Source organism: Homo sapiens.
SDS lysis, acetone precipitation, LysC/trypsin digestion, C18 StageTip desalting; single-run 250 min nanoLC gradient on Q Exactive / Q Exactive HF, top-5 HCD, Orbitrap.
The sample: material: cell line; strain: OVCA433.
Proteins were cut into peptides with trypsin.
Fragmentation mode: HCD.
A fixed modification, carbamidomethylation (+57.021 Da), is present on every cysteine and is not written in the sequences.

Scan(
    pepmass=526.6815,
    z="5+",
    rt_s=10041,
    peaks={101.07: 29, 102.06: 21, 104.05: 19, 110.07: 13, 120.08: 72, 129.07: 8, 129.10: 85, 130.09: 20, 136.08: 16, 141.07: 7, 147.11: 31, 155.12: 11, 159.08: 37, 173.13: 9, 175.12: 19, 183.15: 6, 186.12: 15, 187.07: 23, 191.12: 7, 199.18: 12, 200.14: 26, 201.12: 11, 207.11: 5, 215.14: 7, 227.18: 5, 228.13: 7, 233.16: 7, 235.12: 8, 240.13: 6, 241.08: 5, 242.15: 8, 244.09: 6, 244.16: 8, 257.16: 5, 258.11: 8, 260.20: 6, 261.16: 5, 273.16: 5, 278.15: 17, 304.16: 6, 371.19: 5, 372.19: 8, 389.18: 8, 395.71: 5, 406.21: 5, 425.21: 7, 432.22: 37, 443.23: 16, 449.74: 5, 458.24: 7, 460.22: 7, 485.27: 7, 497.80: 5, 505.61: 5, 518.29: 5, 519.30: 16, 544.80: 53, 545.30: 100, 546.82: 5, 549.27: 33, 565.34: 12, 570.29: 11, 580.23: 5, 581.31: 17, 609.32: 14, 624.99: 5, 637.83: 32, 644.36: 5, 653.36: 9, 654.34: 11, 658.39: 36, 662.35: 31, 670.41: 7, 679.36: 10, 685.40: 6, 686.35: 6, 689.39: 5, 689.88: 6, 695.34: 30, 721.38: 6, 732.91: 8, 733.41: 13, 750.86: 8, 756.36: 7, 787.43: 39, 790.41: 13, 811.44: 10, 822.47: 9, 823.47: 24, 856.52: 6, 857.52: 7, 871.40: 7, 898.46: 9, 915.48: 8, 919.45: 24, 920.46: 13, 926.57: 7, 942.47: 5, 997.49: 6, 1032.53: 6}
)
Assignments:
y1	147.11
y2	278.15
y3	406.21
y4	519.30
y9(2+)	544.80
y10(2+)	609.32
y11(2+)	637.83
y12(2+)	695.34
b2	187.07
b3	244.09
b4	372.19
b5	443.23
b7	653.36
b8(3+)	261.16
y1-18	129.10
y1-17	130.09
y3-17	389.18
y13-17(2+)	750.86
b5-18	425.21
a2	159.08
internal-AGK	257.16
Q immonium	101.07
E immonium	102.06
M immonium	104.05
F immonium	120.08
Match: DAGKAPLKIFAQDGEGQRIDIQMK - near certain
PTMs: none
Theoretical neutral mass: 2628.3694 Da
Precursor mass error: +0.7 ppm
Intensity explained: 40%
Bonds covered: 14 of 23
From protein: Filamin-B (FLNB, O75369)
Location: 674-697
Species: Homo sapiens
Measured neutral mass: 2628.371 Da